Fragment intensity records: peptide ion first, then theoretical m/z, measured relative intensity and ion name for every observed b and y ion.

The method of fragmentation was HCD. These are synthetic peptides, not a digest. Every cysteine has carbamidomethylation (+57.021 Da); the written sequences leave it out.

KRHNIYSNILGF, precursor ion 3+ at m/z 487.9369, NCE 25
* 563.809 -> 100.0 b9²⁺
* 620.352 -> 64.3 b10²⁺
* 166.086 -> 56.2 y1
* 223.108 -> 53.1 y2
* 507.267 -> 43.0 b8²⁺
* 648.862 -> 39.1 b11²⁺
* 336.192 -> 4.5 y3
* 1013.528 -> 3.4 b8
* 1126.612 -> 2.3 b9
* 450.246 -> 2.1 b7²⁺
* 563.319 -> 1.6 y5
* 812.453 -> 1.4 b6
* 406.730 -> 1.1 b6²⁺

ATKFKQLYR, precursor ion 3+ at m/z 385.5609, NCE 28
* 491.795 -> 100.0 y7²⁺
* 175.119 -> 99.6 y1
* 542.319 -> 88.7 y8²⁺
* 451.266 -> 81.8 y3
* 579.325 -> 64.9 y4
* 854.488 -> 57.6 y6
* 707.420 -> 42.8 y5
* 338.182 -> 40.0 y2
* 427.748 -> 37.5 y6²⁺
* 173.092 -> 24.0 b2
* 448.255 -> 13.5 b4
* 354.214 -> 9.2 y5²⁺

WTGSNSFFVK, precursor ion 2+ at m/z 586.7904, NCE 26
* 885.446 -> 100.0 y8
* 986.494 -> 44.2 y9
* 288.134 -> 26.0 b2
* 147.113 -> 13.8 y1
* 393.250 -> 11.4 y3
* 828.425 -> 10.0 y7
* 246.181 -> 9.8 y2
* 627.350 -> 6.8 y5
* 540.318 -> 6.2 y4
* 741.393 -> 6.1 y6
* 493.751 -> 1.3 y9²⁺
* 345.156 -> 0.7 b3
* 927.400 -> 0.4 b8
* 414.716 -> 0.4 y7²⁺

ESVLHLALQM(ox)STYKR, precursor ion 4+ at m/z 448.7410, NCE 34
* 654.357 -> 100.0 y5
* 175.119 -> 75.7 y1
* 567.325 -> 40.7 y4
* 466.277 -> 39.3 y3
* 801.392 -> 35.7 y6
* 613.832 -> 34.7 y10²⁺
* 455.243 -> 33.3 y11³⁺
* 557.290 -> 31.8 y9²⁺
* 521.771 -> 27.8 y8²⁺
* 492.938 -> 18.7 y12³⁺
* 401.200 -> 18.3 y6²⁺
* 465.229 -> 16.8 y7²⁺
* 327.682 -> 13.3 y5²⁺
* 303.214 -> 13.2 y2
* 929.451 -> 12.7 y7
* 284.166 -> 9.9 y4²⁺
* 682.361 -> 9.2 y11²⁺
* 738.903 -> 4.6 y12²⁺
* 1042.535 -> 3.4 y8
* 1113.572 -> 3.0 y9
* 525.961 -> 3.0 y13³⁺
* 566.293 -> 2.7 b5

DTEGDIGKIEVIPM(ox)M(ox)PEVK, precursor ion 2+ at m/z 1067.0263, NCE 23
* 863.400 -> 100.0 y7
* 1058.500 -> 84.8 b10
* 1270.652 -> 83.0 b12
* 808.444 -> 32.4 y14²⁺
* 1009.513 -> 31.4 y18²⁺
* 976.484 -> 22.9 y8
* 929.457 -> 22.3 b9
* 894.468 -> 17.4 y16²⁺
* 1157.568 -> 15.4 b11
* 1204.595 -> 14.6 y10
* 1317.679 -> 12.9 y11
* 472.277 -> 10.6 y4
* 1075.553 -> 9.4 y9
* 631.257 -> 9.3 b6
* 816.373 -> 6.3 b8
* 993.974 -> 5.7 b18²⁺
* 751.901 -> 4.9 y13²⁺
* 518.173 -> 4.7 b5
* 246.181 -> 4.0 y2

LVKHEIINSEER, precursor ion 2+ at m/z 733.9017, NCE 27
* 627.826 -> 100.0 y10²⁺
* 563.778 -> 76.0 y9²⁺
* 1126.549 -> 75.5 y9
* 989.490 -> 63.4 y8
* 860.447 -> 36.5 y7
* 747.363 -> 25.1 y6
* 304.162 -> 23.4 y2
* 607.356 -> 16.1 b5
* 634.279 -> 13.2 y5
* 175.119 -> 12.5 y1
* 720.440 -> 9.4 b6
* 1254.644 -> 9.0 y10
* 213.160 -> 7.2 b2
* 1163.642 -> 6.9 b10
* 833.524 -> 6.3 b7
* 341.255 -> 5.8 b3
* 478.314 -> 5.0 b4
* 520.236 -> 4.3 y4
* 433.204 -> 3.8 y3

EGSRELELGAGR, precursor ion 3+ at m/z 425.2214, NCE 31
* 360.199 -> 100.0 y4
* 473.283 -> 44.6 y5
* 801.374 -> 17.5 b7
* 175.119 -> 14.2 y1
* 602.326 -> 11.0 y6
* 303.178 -> 10.8 y3
* 572.807 -> 10.2 y11²⁺
* 232.140 -> 10.2 y2
* 544.296 -> 4.9 y10²⁺
* 672.331 -> 4.8 b6